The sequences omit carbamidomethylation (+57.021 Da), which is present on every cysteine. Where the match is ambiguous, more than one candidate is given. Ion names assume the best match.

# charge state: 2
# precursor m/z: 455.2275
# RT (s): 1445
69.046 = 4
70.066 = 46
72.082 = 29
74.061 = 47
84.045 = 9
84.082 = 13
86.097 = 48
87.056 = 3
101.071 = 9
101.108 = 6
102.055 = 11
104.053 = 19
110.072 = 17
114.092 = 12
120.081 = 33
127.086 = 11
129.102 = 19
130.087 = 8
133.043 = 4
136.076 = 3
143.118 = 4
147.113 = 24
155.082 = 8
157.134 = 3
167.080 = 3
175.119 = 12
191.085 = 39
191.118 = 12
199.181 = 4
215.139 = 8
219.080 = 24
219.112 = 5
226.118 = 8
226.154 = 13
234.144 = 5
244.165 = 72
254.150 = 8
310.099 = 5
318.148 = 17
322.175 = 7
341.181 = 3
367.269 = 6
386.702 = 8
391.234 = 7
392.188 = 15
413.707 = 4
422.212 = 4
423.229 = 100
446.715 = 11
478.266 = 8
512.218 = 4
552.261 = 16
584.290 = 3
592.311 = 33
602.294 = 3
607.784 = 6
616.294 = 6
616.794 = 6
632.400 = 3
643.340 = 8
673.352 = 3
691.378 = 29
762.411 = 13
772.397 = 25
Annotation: 423.23 (prec-CH4SO 2+); 244.17 (y2); 70.07 (imm(P)); 191.09 (a2); 120.08 (imm(F)); 592.31 (y5); 72.08 (imm(V)); 691.38 (y6); 219.08 (b2); 147.11 (y1); 129.10 (y1-H2O); 104.05 (imm(M)); 318.15 (b3); 84.08 (imm(K-NH3)); 762.41 (y7); 226.15 (y2-H2O); 446.72 (prec-NH3 2+); 130.09 (y1-NH3); 478.27 (y4); 155.08 (b2-CH4SO); 254.15 (b3-CH4SO); 391.23 (y3); 101.11 (imm(K)); 602.29 (b6-CH4SO); 87.06 (imm(N))
Sequence: M(+15.99)AVNSFPK (firm)
Elemental formula: C40H64N10O12S | Monoisotopic mass: 908.4426 Da | Precursor error: -2.4 ppm | Intensity explained: 61% | Cleavages seen: 7 of 7 | Species: Homo sapiens | Observed mass: 908.440 Da | Order taken from the database: none

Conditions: Taxonomy: Homo sapiens. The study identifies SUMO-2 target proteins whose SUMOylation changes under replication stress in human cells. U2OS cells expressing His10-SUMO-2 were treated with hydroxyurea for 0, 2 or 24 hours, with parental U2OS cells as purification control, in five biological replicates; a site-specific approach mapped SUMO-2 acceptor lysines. Sample details: strain: U2OS; extract: His10-SUMO-2 conjugate purification (denaturing). The protease here was trypsin. Fragmented using HCD.